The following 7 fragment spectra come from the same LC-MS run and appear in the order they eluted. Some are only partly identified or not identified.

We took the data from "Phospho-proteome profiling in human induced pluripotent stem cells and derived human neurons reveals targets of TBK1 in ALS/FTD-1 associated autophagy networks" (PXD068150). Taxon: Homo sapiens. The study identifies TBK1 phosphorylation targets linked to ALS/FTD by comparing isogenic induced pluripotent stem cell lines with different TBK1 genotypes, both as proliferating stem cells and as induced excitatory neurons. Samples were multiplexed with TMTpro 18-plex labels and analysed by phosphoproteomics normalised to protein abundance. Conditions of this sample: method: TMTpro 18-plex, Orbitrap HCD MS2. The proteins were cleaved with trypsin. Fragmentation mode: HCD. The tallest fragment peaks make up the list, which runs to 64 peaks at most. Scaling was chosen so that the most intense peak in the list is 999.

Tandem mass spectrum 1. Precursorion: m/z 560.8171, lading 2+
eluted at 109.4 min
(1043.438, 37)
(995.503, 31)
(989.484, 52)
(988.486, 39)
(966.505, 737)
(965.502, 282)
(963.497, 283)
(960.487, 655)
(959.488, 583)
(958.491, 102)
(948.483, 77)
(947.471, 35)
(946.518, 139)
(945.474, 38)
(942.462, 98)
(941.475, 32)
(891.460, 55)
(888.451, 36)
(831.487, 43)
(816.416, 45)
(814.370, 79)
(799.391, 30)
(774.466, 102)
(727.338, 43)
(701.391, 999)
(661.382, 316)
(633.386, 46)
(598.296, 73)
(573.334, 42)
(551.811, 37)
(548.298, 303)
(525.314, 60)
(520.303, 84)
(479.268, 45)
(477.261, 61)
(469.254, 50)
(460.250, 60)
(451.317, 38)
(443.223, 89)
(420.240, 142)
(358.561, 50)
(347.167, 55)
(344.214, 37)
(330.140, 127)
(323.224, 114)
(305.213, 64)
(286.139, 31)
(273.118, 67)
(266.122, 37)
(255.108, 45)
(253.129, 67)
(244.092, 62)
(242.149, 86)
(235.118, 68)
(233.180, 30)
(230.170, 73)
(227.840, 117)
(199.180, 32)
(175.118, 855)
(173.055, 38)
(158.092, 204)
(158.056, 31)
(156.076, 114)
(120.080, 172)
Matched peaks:
* 158.092 = y1-17
* 173.055 = GD internal
* 175.118 = y1
* 242.149 = GAL internal
* 273.118 = y2-17
* 286.139 = LGD internal
* 305.213 = cleaved tag
* 330.140 = y3-17
* 347.167 = y3
* 420.240 = b1
* 443.223 = y4-17
* 460.250 = y4
* 477.261 = b2
* 520.303 = a3
* 548.298 = b3
* 551.811 = precursor-18^2+
* 573.334 = y5
* 633.386 = a4
* 661.382 = b4
* 701.391 = y7
* 774.466 = b5
* 831.487 = b6
* 946.518 = b7
Interpretation: [TMTpro]-DGALLGDR (prob. 99%)

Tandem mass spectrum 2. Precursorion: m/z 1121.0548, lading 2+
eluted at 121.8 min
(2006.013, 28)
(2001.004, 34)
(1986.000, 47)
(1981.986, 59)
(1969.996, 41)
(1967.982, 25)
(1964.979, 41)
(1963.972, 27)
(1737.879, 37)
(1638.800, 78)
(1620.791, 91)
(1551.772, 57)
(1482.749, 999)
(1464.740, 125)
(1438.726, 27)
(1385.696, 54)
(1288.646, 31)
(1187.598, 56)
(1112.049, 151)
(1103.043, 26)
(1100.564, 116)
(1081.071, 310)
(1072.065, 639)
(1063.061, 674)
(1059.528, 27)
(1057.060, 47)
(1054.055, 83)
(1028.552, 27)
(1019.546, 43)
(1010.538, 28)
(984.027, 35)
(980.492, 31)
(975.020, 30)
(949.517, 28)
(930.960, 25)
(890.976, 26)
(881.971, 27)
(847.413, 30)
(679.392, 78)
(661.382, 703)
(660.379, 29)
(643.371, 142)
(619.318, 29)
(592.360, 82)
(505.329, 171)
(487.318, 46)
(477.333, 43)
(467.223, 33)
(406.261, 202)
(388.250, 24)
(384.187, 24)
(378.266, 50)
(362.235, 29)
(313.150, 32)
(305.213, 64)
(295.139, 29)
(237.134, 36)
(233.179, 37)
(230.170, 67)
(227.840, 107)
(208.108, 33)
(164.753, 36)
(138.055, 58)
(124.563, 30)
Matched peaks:
* 305.213 = cleaved tag
* 313.150 = PGSA internal
* 378.266 = a1
* 384.187 = PGSAA internal
* 406.261 = b1
* 477.333 = a2
* 487.318 = b2-18
* 505.329 = b2
* 592.360 = b3
* 661.382 = b4-98
* 847.413 = y10
* 890.976 = b16-98^2+
* 930.960 = b16-18^2+
* 980.492 = b17-18^2+
* 984.027 = b18-98^2+
* 1019.546 = b19-98^2+
* 1059.528 = b19-18^2+
* 1072.065 = precursor-98^2+
* 1100.564 = y12
* 1112.049 = precursor-18^2+
* 1187.598 = y13
* 1288.646 = y14
* 1385.696 = y15
* 1464.740 = y16-18
* 1482.749 = y16
* 1551.772 = y17-98
* 1638.800 = y18-98
* 1737.879 = y19-98
Interpretation: [TMTpro]-TVSS[Phospho]PPTSPRPGSAATVSAS (prob. 99%)

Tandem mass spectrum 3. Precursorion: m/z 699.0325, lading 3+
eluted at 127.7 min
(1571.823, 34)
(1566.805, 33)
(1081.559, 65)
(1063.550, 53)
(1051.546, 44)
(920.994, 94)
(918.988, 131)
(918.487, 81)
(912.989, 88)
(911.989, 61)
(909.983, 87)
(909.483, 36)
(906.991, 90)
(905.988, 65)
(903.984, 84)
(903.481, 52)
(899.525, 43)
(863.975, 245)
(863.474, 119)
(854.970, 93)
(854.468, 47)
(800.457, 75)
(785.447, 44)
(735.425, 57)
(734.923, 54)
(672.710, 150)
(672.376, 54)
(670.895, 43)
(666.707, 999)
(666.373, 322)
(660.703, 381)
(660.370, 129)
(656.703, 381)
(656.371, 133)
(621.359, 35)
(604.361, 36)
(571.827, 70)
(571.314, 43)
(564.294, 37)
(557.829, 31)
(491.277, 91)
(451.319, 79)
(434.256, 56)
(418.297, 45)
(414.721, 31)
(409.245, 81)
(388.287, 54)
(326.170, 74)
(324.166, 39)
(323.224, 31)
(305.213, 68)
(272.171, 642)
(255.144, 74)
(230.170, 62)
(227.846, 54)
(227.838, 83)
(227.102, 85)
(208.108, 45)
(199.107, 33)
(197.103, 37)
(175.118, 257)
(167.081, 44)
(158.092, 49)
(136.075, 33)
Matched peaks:
* 158.092 = y1-17
* 175.118 = y1
* 255.144 = y2-17
* 272.171 = y2
* 305.213 = cleaved tag
* 326.170 = VPE internal
* 409.245 = b5^2+
* 491.277 = b2
* 571.827 = b8^2+
* 604.361 = b3
* 621.359 = b9^2+
* 666.373 = precursor-98^3+
* 670.895 = b10^2+
* 734.923 = b11^2+
* 735.425 = b11^2+ isotope
* 785.447 = b12^2+
* 800.457 = b5-17
* 863.474 = b14-98^2+
* 863.975 = b14-98^2+ isotope
* 899.525 = b6-17
* 1081.559 = y10-98
Interpretation: [TMTpro]-GEIGRVPEVVQTSS[Phospho]PR (prob. 95%)

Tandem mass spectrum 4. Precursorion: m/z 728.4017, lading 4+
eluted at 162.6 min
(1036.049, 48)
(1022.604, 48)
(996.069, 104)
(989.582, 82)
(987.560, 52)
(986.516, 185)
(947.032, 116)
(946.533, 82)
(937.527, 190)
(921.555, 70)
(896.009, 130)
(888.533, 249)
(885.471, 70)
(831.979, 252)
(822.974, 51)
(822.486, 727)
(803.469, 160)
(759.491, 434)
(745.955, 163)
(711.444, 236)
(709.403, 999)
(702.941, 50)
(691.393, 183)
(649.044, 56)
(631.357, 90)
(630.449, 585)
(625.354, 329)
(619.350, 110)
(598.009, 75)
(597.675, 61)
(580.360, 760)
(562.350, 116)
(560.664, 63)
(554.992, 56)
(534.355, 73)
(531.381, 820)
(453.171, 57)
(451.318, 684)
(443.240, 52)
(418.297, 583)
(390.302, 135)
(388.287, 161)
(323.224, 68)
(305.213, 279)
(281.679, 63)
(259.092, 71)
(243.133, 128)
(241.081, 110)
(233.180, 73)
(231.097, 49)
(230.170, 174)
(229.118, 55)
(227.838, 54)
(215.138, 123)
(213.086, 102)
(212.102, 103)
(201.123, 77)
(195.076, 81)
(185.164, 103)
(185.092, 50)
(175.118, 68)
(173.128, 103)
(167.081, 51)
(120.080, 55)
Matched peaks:
* 201.123 = VE-28 internal
* 213.086 = ET-18 internal
* 215.138 = IE-28 internal
* 229.118 = VE internal
* 231.097 = ET internal
* 241.081 = EE-18 internal
* 243.133 = IE internal
* 259.092 = EE internal
* 281.679 = y2-18^2+
* 305.213 = cleaved tag
* 390.302 = a1
* 418.297 = b1
* 451.318 = y1
* 531.381 = b2
* 534.355 = TK[TMTpro] internal
* 562.350 = y2-18
* 580.360 = y2
* 630.449 = b3
* 691.393 = y3-18
* 709.403 = y3
* 711.444 = b7^2+
* 745.955 = b8-18^2+
* 759.491 = b4
* 803.469 = b9-18^2+
* 822.486 = y4
* 831.979 = b10-18^2+
* 888.533 = b5
* 896.009 = b11-18^2+
* 921.555 = y5
* 946.533 = b12-98^2+
* 947.032 = b12-98^2+ isotope
* 986.516 = b12-18^2+
* 989.582 = b6
* 996.069 = b13-98^2+
* 1036.049 = b13-18^2+
Interpretation: [TMTpro]-IIVEETK[TMTpro]SN[Deamidated]GQT[Phospho]VIEEK[TMTpro] (prob. 70%); else [TMTpro]-IIVEETK[TMTpro]S[Phospho]NGQTVIEEK[TMTpro] via the M+1 peak (prob. 15%)

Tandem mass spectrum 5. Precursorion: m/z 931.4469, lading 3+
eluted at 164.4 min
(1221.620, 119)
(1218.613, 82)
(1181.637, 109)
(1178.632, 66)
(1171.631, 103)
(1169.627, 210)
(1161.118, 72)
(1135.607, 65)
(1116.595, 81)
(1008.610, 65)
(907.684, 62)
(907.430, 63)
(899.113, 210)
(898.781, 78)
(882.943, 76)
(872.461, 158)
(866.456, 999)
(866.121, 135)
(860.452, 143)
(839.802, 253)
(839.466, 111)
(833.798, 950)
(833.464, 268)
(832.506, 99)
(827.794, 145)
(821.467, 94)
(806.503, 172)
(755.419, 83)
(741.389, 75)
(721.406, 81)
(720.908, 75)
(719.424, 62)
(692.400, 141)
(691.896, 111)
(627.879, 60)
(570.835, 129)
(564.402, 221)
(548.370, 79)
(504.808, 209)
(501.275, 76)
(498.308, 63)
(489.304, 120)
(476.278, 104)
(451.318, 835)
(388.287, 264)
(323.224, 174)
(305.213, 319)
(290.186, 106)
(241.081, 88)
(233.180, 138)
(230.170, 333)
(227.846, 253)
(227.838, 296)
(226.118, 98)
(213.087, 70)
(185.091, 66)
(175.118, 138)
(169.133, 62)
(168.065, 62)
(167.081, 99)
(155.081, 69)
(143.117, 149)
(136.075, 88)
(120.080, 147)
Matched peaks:
* 136.075 = imm(Y)
* 305.213 = cleaved tag
* 451.318 = y1
* 476.278 = b2
* 489.304 = b4-98^2+
* 564.402 = y2
* 570.835 = b5-98^2+
* 691.896 = b7-98^2+
* 692.400 = b7-98^2+ isotope
* 806.503 = y4
* 898.781 = precursor-98^3+
* 899.113 = precursor-98^3+ isotope
* 1221.620 = b5-17
Interpretation: [TMTpro]-GNK[TMTpro]S[Phospho]YLEGS[Phospho]S[Phospho]DNQLK[TMTpro] (prob. 60%)

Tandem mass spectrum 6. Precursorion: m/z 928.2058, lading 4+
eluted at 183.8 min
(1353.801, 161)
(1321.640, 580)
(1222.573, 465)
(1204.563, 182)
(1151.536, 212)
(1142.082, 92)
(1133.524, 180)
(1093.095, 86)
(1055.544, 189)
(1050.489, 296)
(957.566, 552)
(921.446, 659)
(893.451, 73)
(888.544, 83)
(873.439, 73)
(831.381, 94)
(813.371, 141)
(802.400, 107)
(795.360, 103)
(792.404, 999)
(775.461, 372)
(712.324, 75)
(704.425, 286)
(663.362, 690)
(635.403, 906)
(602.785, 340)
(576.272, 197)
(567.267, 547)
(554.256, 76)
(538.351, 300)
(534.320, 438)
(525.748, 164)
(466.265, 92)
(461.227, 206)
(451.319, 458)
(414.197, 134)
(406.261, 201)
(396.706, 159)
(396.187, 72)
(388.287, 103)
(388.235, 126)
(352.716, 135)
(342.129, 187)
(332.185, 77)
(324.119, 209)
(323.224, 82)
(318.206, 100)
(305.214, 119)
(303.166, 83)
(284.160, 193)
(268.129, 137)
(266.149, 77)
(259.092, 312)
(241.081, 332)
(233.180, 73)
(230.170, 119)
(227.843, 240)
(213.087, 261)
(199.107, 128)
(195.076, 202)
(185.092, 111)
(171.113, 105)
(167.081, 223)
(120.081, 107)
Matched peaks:
* 120.081 = imm(F)
* 305.214 = cleaved tag
* 332.185 = y5^2+
* 396.706 = y6^2+
* 461.227 = y7^2+
* 525.748 = y8^2+
* 663.362 = y5
* 792.404 = y6
* 921.446 = y7
* 1050.489 = y8
* 1321.640 = b17-17^2+
Interpretation: [TMTpro]-AK[TMTpro]LLEEMDQEFGVS[Phospho]T[Phospho]LVEEEFGQRR via the M+1 peak (prob. 25%)

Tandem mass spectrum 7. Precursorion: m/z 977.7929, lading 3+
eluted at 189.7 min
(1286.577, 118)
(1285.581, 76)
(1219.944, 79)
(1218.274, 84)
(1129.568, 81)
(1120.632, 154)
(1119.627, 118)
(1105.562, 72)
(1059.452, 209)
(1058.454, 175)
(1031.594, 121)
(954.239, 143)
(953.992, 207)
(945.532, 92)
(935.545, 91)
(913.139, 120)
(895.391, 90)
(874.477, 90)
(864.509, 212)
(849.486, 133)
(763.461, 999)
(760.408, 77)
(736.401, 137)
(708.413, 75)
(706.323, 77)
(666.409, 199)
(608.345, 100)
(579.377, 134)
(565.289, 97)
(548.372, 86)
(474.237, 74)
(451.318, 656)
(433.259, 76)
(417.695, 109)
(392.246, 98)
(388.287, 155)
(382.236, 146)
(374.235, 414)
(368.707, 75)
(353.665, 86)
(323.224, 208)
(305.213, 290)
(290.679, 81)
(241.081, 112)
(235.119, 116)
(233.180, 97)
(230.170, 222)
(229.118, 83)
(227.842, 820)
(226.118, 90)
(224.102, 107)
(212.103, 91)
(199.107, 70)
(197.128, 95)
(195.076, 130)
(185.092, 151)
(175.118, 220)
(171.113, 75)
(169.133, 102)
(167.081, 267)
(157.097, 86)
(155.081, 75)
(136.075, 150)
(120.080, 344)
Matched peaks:
* 120.080 = imm(F)
* 305.213 = cleaved tag
* 353.665 = b3^2+
* 368.707 = b4-98^2+
* 382.236 = y4^2+
* 417.695 = b4^2+
* 451.318 = y1
* 474.237 = b5^2+
* 565.289 = b7-98^2+
* 579.377 = y2
* 608.345 = b3-98
* 666.409 = y3
* 706.323 = b3
* 736.401 = b4-98
* 763.461 = y4
* 849.486 = b5-98
* 864.509 = y5
* 935.545 = y6
* 1119.627 = y8
* 1120.632 = y8 isotope
* 1129.568 = b7-98
Interpretation: [TMTpro]-S[Phospho]PHQLLS[Phospho]PSSFS[Phospho]PSATPSQK[TMTpro] (prob. 65%); else [TMTpro]-S[Phospho]PHQLLS[Phospho]PS[Phospho]SFSPSATPSQK[TMTpro] (prob. 15%); else [TMTpro]-S[Phospho]PHQLLS[Phospho]PSS[Phospho]FSPSATPSQK[TMTpro] (prob. 15%)
These differ only in where the modification sits.